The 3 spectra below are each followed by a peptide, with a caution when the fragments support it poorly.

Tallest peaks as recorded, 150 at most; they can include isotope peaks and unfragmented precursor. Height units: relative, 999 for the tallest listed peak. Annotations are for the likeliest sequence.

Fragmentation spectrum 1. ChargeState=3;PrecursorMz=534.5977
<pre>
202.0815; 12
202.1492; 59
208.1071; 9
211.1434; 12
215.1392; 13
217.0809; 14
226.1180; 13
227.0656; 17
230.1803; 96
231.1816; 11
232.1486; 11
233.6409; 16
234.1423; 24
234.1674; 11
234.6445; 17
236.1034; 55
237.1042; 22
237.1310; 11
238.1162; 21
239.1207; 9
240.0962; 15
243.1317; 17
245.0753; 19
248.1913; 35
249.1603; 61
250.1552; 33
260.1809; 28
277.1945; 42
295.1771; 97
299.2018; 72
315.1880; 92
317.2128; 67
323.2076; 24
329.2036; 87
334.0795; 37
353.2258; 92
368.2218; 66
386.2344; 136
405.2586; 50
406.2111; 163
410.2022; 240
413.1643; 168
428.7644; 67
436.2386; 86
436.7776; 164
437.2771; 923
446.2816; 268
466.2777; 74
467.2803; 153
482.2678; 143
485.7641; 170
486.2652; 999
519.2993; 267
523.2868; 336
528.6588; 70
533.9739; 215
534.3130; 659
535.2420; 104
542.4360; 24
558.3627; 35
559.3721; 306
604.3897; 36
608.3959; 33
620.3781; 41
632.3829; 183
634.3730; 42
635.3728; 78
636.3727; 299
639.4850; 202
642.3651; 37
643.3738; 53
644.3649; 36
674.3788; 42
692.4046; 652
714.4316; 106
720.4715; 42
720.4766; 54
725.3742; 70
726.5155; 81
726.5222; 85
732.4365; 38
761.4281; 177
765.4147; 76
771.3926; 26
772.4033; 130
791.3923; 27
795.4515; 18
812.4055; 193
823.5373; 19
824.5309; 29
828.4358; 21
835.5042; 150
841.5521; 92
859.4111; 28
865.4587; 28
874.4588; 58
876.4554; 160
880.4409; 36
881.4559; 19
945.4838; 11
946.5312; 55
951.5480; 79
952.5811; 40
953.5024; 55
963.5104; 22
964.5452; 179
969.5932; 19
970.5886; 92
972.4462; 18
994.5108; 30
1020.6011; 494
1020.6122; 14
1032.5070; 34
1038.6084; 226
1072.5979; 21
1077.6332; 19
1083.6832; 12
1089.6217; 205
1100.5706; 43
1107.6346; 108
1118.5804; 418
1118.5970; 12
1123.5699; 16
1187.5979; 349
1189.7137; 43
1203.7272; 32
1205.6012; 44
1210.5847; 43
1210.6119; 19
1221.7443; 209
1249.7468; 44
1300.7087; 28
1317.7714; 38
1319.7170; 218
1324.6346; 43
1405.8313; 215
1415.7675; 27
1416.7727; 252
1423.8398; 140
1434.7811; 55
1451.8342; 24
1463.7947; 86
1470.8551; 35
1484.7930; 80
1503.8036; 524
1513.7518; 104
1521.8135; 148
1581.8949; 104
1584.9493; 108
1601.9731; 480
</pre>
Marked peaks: 353.2258 y3, 482.2678 y4, 692.4046 y6, 859.4111 y7, 1118.5804 y9, 1205.6012 y10, 1434.7811 y12, 761.4281 y7-H3PO4, 1020.6011 y9-H3PO4, 1100.5706 y9-H2O, 1107.6346 y10-H3PO4, 1187.5979 y10-H2O, 1319.7170 y11-H2O, 620.3781 y11-H3PO4(2+), 1416.7727 y12-H2O, 299.2018 b3-H3PO4, 386.2344 b4-H3PO4, 725.3742 b6-H2O, 323.2076 b6-H3PO4(2+), 812.4055 b7-H3PO4, 317.2128 internal PK[+4.0251]S
Proposed sequence: S[+79.9663]PK[+4.0251]SPR[+6.0201]S[+79.9663]PLEATR[+6.0201]
Confidence: more likely than not, 70%
Next best: SPK[+4.0251]S[+79.9663]PR[+6.0201]S[+79.9663]PLEATR[+6.0201] (less likely, 20%); S[+79.9663]PK[+4.0251]S[+79.9663]PR[+6.0201]SPLEATR[+6.0201] (less likely, 5%)
Species: Homo sapiens | Precursor neutral mass: 1600.771 Da

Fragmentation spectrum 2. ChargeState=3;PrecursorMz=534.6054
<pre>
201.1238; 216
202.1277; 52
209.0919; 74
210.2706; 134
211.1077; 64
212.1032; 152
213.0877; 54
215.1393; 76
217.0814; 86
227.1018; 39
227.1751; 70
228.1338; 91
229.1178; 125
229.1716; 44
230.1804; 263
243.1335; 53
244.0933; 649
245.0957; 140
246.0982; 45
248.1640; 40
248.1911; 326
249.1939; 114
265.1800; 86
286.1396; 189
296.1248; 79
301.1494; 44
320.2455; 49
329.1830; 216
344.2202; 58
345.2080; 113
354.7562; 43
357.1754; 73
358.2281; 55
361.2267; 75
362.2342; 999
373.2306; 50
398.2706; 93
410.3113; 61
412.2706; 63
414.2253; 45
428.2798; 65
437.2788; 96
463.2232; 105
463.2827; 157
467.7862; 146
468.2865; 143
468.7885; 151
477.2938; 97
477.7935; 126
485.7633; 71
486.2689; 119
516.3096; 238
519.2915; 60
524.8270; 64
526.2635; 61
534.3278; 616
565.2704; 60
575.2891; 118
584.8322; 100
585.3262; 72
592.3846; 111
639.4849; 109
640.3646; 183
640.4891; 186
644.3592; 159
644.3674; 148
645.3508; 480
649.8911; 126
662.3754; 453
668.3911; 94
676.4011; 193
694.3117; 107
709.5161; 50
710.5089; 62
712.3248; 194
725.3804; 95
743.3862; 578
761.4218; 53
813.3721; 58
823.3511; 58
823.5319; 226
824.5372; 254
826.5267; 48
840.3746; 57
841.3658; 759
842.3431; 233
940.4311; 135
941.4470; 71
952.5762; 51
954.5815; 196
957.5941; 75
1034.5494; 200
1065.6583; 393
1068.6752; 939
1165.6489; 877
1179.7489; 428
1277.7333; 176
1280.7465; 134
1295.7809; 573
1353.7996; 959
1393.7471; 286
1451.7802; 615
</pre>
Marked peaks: 265.1800 y2, 362.2342 y3, 463.2827 y4, 662.3754 y6, 230.1804 b2, 712.3248 b6, 841.3658 b7, 940.4311 b8, 345.2080 y3-NH3, 516.3096 y5-H2O, 644.3674 y6-H2O, 645.3508 y6-NH3, 398.2706 b4-H3PO4, 565.2704 b5-H2O, 694.3117 b6-H2O, 743.3862 b7-H3PO4, 823.3511 b7-H2O, 485.7633 b9-H3PO4(2+), 813.3721 a7, 301.1494 internal QAT, 357.1754 internal EVQ
Proposed sequence: K[+4.0251]PS[+79.9663]VSEEVQATPNK[+4.0251]
Confidence: highly likely, 90%
Next best: K[+4.0251]PSVS[+79.9663]EEVQATPNK[+4.0251] (less likely, 5%)
Species: Homo sapiens | Precursor neutral mass: 1600.794 Da

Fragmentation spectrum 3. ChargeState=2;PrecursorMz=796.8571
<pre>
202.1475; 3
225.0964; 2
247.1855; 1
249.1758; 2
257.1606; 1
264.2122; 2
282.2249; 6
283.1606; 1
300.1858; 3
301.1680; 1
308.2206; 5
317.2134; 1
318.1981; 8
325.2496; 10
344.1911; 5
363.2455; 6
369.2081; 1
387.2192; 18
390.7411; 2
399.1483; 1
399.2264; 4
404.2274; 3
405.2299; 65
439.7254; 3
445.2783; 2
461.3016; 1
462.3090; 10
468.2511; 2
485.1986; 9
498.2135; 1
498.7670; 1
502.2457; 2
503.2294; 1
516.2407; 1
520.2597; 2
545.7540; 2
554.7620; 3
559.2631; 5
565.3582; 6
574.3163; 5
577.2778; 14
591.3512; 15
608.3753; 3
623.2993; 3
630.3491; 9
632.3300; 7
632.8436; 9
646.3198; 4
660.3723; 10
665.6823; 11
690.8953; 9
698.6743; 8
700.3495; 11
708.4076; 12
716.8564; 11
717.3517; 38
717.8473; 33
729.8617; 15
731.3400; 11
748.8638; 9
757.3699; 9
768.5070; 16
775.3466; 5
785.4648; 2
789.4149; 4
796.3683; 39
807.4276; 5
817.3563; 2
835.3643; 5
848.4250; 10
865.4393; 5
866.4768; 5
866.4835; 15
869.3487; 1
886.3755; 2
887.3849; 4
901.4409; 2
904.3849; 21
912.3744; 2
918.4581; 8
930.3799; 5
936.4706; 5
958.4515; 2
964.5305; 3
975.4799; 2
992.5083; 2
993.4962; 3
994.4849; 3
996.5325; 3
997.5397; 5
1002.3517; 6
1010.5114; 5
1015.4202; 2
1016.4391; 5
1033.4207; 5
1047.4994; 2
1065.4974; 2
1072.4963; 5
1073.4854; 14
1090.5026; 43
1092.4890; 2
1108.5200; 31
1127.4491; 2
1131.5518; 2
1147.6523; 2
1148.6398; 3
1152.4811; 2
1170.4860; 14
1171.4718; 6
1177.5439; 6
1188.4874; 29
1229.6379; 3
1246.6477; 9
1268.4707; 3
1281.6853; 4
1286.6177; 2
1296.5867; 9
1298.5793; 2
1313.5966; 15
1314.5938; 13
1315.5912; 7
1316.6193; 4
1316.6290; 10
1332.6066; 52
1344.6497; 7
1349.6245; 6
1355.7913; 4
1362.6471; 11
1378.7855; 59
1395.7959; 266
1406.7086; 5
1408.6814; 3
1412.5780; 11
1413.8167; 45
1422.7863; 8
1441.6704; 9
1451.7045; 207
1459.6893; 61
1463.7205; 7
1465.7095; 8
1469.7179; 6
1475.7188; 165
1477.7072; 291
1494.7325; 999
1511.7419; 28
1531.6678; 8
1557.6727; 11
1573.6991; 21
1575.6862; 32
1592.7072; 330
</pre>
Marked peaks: 318.1981 y2, 405.2299 y3, 520.2597 y4, 577.2778 y5, 835.3643 y7, 1268.4707 y10, 325.2496 b2, 462.3090 b3, 591.3512 b4, 887.3849 b6, 1016.4391 b7, 1188.4874 b9, 1412.5780 b11, 300.1858 y2-H2O, 301.1680 y2-NH3, 387.2192 y3-H2O, 502.2457 y4-H2O, 503.2294 y4-NH3, 559.2631 y5-H2O, 817.3563 y7-H2O, 904.3849 y8-H3PO4, 1033.4207 y9-H3PO4, 1332.6066 y11-H3PO4, 308.2206 b2-NH3, 445.2783 b3-NH3, 660.3723 b5-H3PO4, 789.4149 b6-H3PO4, 918.4581 b7-H3PO4, 975.4799 b8-H3PO4, 1090.5026 b9-H3PO4, 545.7540 b9-H3PO4(2+), 1177.5439 b10-H3PO4, 1592.7072 precursor
Proposed sequence: R[+6.0201]R[+6.0201]HES[+79.9663]EEGDSHR[+6.0201]
Confidence: highly likely, 90%
Species: Homo sapiens | Precursor neutral mass: 1591.700 Da

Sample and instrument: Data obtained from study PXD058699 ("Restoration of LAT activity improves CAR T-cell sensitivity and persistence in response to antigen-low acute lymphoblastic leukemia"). Origin (species): Homo sapiens. Protease: trypsin. Acquired on Q Exactive HF-X. Where isotope peaks gave a fragment's charge, it was converted to its singly charged m/z.